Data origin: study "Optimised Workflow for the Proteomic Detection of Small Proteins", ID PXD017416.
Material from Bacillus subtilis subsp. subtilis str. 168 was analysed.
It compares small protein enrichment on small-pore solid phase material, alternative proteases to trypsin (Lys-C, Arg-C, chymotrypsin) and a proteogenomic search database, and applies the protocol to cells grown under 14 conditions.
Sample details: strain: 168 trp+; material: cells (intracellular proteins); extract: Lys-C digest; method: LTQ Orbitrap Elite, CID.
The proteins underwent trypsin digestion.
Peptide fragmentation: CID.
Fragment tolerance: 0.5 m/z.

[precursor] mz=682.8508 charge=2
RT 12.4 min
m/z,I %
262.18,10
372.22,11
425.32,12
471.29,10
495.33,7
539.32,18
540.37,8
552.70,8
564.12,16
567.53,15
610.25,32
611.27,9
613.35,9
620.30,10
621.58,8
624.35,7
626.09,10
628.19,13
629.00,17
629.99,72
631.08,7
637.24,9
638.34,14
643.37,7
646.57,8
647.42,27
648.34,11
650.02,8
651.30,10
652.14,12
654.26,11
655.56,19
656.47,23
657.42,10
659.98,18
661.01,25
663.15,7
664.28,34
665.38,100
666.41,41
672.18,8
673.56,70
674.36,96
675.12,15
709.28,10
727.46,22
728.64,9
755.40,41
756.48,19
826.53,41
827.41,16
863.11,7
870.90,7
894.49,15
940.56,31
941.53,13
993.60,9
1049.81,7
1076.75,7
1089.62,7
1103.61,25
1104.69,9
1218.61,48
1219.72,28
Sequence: NTRVGQVANYDK
Confidence in the match: very strong
Theoretical neutral mass: 1363.6844 Da; Precursor error: +1.9 ppm; Intensity explained: 44%; Backbone bonds with an ion: 9 of 11; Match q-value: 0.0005; Protein: DNA-directed RNA polymerase subunit alpha (rpoA, P20429); Observed mass: 1363.687 Da; Residues whose order the peaks leave open: T2-R3, G5-Q6
Annotated peaks: 262.18 -> y2; 425.32 -> y3; 539.32 -> y4; 610.25 -> y5; 709.28 -> y6; 894.49 -> y8; 993.60 -> y9; 626.09 -> y11(2+); 372.22 -> b3; 471.29 -> b4; 656.47 -> b6; 755.40 -> b7; 826.53 -> b8; 940.56 -> b9; 1103.61 -> b10; 1218.61 -> b11; 638.34 -> b6-18; 727.46 -> a7; 673.56 -> prec-18(2+); 540.37 -> y4+i; 611.27 -> y5+i; 657.42 -> b6+i; 756.48 -> b7+i; 827.41 -> b8+i; 941.53 -> b9+i; 1104.69 -> b10+i; 1219.72 -> b11+i